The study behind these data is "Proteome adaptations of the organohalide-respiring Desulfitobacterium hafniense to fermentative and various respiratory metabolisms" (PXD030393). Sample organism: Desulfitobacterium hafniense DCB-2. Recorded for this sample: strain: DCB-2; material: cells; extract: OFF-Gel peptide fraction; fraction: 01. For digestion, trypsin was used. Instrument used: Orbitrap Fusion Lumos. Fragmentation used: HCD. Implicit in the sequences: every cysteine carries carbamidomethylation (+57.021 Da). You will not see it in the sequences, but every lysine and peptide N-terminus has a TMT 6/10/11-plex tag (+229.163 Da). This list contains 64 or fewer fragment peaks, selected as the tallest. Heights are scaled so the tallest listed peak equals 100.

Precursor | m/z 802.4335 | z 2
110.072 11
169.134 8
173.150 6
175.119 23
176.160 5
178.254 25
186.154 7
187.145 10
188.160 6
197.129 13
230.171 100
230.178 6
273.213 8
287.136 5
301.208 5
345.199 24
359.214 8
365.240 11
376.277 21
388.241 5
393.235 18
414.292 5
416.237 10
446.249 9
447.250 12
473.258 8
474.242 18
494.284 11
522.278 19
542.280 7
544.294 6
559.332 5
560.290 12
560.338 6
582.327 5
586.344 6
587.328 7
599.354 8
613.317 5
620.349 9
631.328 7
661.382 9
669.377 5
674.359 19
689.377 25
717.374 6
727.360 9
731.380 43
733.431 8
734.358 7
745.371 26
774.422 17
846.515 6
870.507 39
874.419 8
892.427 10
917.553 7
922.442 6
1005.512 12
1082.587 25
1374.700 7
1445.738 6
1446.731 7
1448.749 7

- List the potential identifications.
  YEPDGTLPVVER
Confidence in the match: 0.99

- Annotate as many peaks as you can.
  175.119 y1, 230.171 intact tag, 287.136 y2-17, 365.240 a1, 393.235 b1, 494.284 a2, 522.278 b2, 582.327 y5-17, 599.354 y5, 734.358 b4, 870.507 y8, 874.419 b6-18, 892.427 b6, 1005.512 b7, 1082.587 y10

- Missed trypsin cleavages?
  Missed sites: 0.

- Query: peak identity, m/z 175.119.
  m/z 175.119, ion y1, the last residue (R), charge 1+.